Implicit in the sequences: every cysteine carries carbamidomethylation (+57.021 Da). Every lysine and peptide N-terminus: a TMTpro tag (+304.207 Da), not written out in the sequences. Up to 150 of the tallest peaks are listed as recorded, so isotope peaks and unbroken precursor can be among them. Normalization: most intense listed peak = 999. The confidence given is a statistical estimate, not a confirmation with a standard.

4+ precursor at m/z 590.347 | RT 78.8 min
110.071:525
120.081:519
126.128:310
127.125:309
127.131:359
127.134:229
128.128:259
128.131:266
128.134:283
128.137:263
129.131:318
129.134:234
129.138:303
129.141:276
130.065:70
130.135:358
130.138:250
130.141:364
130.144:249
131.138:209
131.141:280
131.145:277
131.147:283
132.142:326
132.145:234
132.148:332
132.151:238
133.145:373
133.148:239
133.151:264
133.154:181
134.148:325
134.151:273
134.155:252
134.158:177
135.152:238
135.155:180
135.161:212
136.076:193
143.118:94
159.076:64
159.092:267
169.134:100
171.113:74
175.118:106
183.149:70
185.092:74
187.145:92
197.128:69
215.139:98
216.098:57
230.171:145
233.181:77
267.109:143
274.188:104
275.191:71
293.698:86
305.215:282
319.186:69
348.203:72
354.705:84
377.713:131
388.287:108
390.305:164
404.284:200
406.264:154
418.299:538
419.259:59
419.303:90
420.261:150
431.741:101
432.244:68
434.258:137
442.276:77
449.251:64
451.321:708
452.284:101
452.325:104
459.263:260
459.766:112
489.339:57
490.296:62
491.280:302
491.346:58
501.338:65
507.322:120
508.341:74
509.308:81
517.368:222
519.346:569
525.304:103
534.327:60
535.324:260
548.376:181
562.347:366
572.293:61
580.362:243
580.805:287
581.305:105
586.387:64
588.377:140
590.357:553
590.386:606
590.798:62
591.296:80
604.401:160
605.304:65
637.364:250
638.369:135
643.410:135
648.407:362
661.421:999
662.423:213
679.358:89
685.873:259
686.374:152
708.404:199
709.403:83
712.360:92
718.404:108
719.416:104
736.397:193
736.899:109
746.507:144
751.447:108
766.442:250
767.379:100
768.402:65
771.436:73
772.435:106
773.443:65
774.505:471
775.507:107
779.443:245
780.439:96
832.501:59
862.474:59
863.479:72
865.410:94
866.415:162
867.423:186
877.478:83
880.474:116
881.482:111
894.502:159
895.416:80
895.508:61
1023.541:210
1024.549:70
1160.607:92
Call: IVSGIITPIHEQWEK
Match confidence: 99%
Modified residues: only the fixed ones; Theoretical neutral mass: 2357.3604 Da; Matched intensity: 64%; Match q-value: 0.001; Source protein: Proteasome inhibitor PI31 subunit (PSMF1, Q92530); Taxon: Homo sapiens; Observed mass: 2357.359 Da; Order not fixed by the main ion series: P8-I9
Identified fragments:
| m/z | ion |
|---|---|
| 110.071 | imm. H |
| 126.128 | tag reporter |
| 127.125 | tag reporter |
| 127.131 | tag reporter |
| 127.134 | tag reporter |
| 128.128 | tag reporter |
| 128.131 | tag reporter |
| 128.134 | tag reporter |
| 128.137 | tag reporter |
| 129.131 | tag reporter |
| 129.134 | tag reporter |
| 129.138 | tag reporter |
| 129.141 | tag reporter |
| 130.135 | tag reporter |
| 130.138 | tag reporter |
| 130.141 | tag reporter |
| 130.144 | tag reporter |
| 131.138 | tag reporter |
| 131.141 | tag reporter |
| 131.145 | tag reporter |
| 131.147 | tag reporter |
| 132.142 | tag reporter |
| 132.145 | tag reporter |
| 132.148 | tag reporter |
| 132.151 | tag reporter |
| 133.145 | tag reporter |
| 133.148 | tag reporter |
| 133.151 | tag reporter |
| 133.154 | tag reporter |
| 134.148 | tag reporter |
| 134.151 | tag reporter |
| 134.155 | tag reporter |
| 134.158 | tag reporter |
| 135.152 | tag reporter |
| 135.155 | tag reporter |
| 135.161 | tag reporter |
| 143.118 | internal-GI-CO |
| 159.092 | imm. W |
| 171.113 | internal-GI |
| 187.145 | internal-IT-CO |
| 197.128 | internal-IT-H2O |
| 215.139 | internal-IT |
| 267.109 | internal-HE |
| 305.215 | whole tag |
| 348.203 | internal-PIH |
| 390.305 | a1 |
| 418.299 | b1 |
| 419.303 | b1 isotope |
| 449.251 | internal-TPIH |
| 451.321 | y1 |
| 452.325 | y1 isotope |
| 517.368 | b2 |
| 562.347 | y2-H2O |
| 572.293 | y6-NH3++ |
| 580.362 | y2 |
| 580.805 | y6++ |
| 581.305 | y6++ isotope |
| 586.387 | b3-H2O |
| 604.401 | b3 |
| 605.304 | internal-PIHEQ |
| 643.410 | b4-H2O |
| 661.421 | b4 |
| 662.423 | b4 isotope |
| 685.873 | y8++ |
| 686.374 | y8++ isotope |
| 736.397 | y9++ |
| 736.899 | y9++ isotope |
| 746.507 | a5 |
| 766.442 | y3 |
| 774.505 | b5 |
| 775.507 | b5 isotope |
| 877.478 | y4-NH3 |
| 894.502 | y4 |
| 895.508 | y4 isotope |
| 1023.541 | y5 |
| 1024.549 | y5 isotope |
| 1160.607 | y6 |

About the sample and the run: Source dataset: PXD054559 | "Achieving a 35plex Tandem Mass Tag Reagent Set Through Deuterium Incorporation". Sample source (organism): Homo sapiens. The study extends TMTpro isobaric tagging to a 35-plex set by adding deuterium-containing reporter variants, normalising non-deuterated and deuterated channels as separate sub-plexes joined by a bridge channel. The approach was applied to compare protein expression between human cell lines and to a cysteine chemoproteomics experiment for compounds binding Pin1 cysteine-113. Sample details: material: cells. The digestion used trypsin. Fragmentation technique: HCD.